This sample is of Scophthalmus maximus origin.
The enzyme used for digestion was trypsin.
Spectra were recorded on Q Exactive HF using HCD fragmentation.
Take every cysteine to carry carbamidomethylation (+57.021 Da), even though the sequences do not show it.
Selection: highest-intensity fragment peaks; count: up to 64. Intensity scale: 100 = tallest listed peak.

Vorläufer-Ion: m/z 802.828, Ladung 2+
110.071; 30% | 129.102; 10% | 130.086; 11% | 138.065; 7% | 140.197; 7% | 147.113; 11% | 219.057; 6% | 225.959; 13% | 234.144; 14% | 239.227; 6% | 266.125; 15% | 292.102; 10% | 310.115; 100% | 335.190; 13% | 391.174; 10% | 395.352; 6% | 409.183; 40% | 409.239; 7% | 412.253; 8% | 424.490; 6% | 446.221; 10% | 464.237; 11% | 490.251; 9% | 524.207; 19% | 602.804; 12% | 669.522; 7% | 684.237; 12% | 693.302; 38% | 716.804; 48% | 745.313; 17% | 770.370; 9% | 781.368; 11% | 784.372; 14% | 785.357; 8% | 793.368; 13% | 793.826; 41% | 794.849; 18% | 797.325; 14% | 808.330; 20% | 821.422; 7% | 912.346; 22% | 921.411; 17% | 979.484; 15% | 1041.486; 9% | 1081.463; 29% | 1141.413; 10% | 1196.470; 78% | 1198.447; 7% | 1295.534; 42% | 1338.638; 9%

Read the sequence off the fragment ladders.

At charge 2+, a precursor m/z of 802.828 gives a neutral mass of 1603.641 Da.

y series, reading in from the C-terminus, initial value water plus a proton (19.018):
y1 147.113: +128.095 = K
y2 234.144: +87.031 = S
y3 335.190: +101.046 = T
y4 464.237: +129.047 = E
y(n) 693.302: +229.065 = possibly D + N (order not shown)
y(n) 808.330: +115.028 = D
y(n) 921.411: +113.081 = L/I
y(n) 1196.470: +275.059 = possibly C(+57.02) + D (order not shown)
y(n) 1295.534: +99.064 = V
Step from the last y ion to MH+: 309.11 = residues not identified by this step

Start at 1.007 (a proton) and follow the b series from the N-terminus:
b(n) 310.115: +309.108 = residues not identified by this step
b(n) 409.183: +99.068 = V
b(n) 524.207: +115.024 = D
b(n) 684.237: +160.030 = C(+57.02)
b(n) 797.325: +113.088 = L/I
b(n) 912.346: +115.021 = D
b(n) 1141.413: +229.067 = possibly D + N (order not shown)

Reading, N- to C-terminus: [309.108 Da]VDCLD[229.067 Da]ETSK (unresolved stretches are given as masses). Leu and Ile weigh the same, so both are written L.

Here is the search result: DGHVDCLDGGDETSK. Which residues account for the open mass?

Gap 309.108 -> DGH (309.107)
Gap 229.067 -> GGD (229.070)
Total: 1603.642 Da calculated, 1603.641 Da from the precursor.

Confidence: firm, 99%
Ion assignments:
y1: 147.113
y2: 234.144
y3: 335.190
y4: 464.237
y7: 693.302
y8: 808.330
y9: 921.411
y11: 1196.470
y12: 1295.534
y13(2+): 716.804
y14(2+): 745.313
b3: 310.115
b4: 409.183
b5: 524.207
b6: 684.237
b7: 797.325
b8: 912.346
b11: 1141.413
y1-H2O: 129.102
y1-NH3: 130.086
y4-H2O: 446.221
b3-H2O: 292.102
b4-H2O: 391.174
precursor-H2O(2+): 793.826
Imm-H: 110.071